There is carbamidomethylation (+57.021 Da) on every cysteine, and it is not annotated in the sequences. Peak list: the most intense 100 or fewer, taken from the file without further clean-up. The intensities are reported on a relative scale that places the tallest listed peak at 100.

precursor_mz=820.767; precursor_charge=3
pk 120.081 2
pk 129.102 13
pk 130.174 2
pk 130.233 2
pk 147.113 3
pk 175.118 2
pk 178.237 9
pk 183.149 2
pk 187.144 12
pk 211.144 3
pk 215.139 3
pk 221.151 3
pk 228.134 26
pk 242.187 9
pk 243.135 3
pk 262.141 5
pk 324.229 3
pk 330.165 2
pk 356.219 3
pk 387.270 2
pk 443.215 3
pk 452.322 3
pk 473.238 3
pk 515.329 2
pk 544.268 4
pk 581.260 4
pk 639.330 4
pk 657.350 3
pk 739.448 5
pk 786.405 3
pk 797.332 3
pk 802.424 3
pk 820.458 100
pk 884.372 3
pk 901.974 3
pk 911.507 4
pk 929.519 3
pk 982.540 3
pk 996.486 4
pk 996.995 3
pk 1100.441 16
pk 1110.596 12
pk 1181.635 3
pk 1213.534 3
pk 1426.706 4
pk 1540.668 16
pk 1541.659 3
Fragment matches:
147.11	y1
262.14	y2
581.26	y5
797.33	y7
884.37	y8
1100.44	y10
1213.53	y11
1540.67	y14
996.49	y18^2+
228.13	b2
129.10	y1-H2O
324.23	internal-PIL
330.17	internal-EIS
452.32	internal-IKPI
120.08	Imm-F
997.00	y18^2+ iso1
1541.66	y14 iso1
Proposed sequence: LNIKPILKPTEISESSEGFDDK - fairly high
Mods: none
Explained intensity: 34%
Cleavages seen: 10 of 21
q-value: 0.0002
Species: Trichoplusia ni

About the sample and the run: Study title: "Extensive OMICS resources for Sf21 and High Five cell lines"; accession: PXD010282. The study's record names Spodoptera frugiperda and Trichoplusia ni. Protein cleavage by trypsin. Fragments with a clear isotope pattern were recalculated as singly charged ions.